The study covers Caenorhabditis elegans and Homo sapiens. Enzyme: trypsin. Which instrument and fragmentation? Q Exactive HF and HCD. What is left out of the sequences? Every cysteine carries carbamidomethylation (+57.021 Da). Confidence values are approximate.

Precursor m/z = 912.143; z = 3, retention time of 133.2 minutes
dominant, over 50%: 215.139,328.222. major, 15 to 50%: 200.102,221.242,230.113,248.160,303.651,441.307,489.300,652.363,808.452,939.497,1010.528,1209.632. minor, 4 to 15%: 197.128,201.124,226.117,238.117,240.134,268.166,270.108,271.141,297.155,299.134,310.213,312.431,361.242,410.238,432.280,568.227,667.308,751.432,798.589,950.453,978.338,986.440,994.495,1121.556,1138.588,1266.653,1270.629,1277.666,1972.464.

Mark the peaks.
{"y2": 248.160, "y3": 361.242, "y4": 432.280, "y5": 489.300, "y6": 652.363, "y7": 751.432, "y8": 808.452, "y9": 939.497, "y10": 1010.528, "y11": 1138.588, "y12": 1209.632, "b2": 215.139, "b3": 328.222, "b4": 441.307, "y11-NH3": 1121.556, "b2-H2O": 197.128, "b3-H2O": 310.213, "b13-H2O": 1277.666, "int. AQ": 200.102, "int. VT": 201.124, "int. PGD": 270.108, "int. AQA": 271.141, "int. PSN": 299.134}

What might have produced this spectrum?
* TILLPSNPGDVTSMVAQAMGVYGALTK, high